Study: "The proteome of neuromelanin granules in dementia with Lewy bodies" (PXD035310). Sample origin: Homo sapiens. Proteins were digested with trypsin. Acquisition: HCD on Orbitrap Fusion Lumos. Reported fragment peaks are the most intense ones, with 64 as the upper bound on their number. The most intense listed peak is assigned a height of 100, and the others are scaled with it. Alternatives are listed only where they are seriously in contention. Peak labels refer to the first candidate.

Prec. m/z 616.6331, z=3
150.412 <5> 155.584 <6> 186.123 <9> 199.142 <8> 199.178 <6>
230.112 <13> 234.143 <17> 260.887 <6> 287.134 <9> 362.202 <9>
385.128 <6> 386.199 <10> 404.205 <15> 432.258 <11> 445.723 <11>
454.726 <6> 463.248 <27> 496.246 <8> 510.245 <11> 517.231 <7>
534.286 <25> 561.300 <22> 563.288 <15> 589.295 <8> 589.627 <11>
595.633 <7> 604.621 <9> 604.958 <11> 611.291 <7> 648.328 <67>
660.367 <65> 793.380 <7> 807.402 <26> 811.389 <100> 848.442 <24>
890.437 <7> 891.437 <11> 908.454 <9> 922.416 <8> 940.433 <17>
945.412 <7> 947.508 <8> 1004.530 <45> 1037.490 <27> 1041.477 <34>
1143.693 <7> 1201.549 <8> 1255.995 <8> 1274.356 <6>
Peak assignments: y(2) 234.14; y(3) 362.20; y(4) 463.25; y(5) 534.29; y(6) 648.33; y(7) 811.39; y(8) 940.43; y(9) 1041.48; b(1) 186.12; b(3) 432.26; b(4) 561.30; b(5) 660.37; b(6) 807.40; b(6)^2 404.21; b(7) 908.45; b(7)^2 454.73; b(8) 1037.49; y(7)-18 793.38; y(8)-18 922.42; b(7)-18 890.44; b(7)-18^2 445.72; b(8)-18^2 510.25; int(TQ) 230.11; int(NAT) 287.13
Candidate sequences:
#1 (cam)-KFVEVM(ox)TEYNATQSK, probability 85%
#2 K(cam)FVEVM(ox)TEYNATQSK, probability 5%
Localization is not certain.
Modifications: carbamidomethylation on the N-terminus and oxidation on M6 | Chemical formula: C80H126N20O28S | Bond coverage: 12 of 14 | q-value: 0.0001 | From protein: Syntaxin-1B (STX1B, P61266) | Position in protein: 125-139 | Order taken from the database: F2-V3, S14-K15